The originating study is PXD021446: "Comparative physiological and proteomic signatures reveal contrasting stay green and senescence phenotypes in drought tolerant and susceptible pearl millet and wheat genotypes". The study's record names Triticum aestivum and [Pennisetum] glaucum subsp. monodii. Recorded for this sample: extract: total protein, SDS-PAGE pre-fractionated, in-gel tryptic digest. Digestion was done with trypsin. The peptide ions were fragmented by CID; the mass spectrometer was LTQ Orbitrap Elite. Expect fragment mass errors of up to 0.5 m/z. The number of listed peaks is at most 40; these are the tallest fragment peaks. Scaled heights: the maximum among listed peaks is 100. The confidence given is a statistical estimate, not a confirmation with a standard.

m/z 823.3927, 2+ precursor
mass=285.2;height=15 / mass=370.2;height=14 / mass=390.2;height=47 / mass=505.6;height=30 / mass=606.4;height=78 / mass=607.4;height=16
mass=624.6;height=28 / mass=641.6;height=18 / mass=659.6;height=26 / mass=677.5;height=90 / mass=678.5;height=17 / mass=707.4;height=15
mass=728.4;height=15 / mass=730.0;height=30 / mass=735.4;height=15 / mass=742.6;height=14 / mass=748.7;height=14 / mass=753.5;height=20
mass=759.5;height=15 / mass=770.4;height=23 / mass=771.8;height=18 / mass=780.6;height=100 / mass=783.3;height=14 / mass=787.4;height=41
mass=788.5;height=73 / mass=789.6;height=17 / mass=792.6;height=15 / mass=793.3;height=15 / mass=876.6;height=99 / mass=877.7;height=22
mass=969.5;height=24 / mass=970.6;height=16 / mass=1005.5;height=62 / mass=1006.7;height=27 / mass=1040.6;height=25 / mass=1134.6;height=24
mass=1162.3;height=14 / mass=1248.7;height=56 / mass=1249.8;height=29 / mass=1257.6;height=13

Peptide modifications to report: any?
None.

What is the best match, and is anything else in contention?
{"GININEEAQATDGTGR": "near certain"}

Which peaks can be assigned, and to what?
285.2 b3; 390.2 y4; 505.6 y5; 606.4 y6; 607.4 y6 M+1; 641.6 b6; 677.5 y7; 678.5 y7 M+1; 742.6 a7; 753.5 b7-17; 770.4 b7; 876.6 y9; 877.7 y9 M+1; 969.5 b9; 970.6 b9 M+1; 1005.5 y10; 1006.7 y10 M+1; 1040.6 b10; 1134.6 y11; 1248.7 y12; 1249.8 y12 M+1

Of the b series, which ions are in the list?
b3, b6, b7, b9 and b10.

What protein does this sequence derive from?
J domain-containing protein (LOC123097292, A0A3B6JJW3, Triticum aestivum), residues 341 to 356; it is shared, with other genes numbering 1.

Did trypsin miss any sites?
None were missed.

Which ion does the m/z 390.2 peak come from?
m/z 390.2 is identified as y4, representing the last 4 residues (GTGR), charge 1+.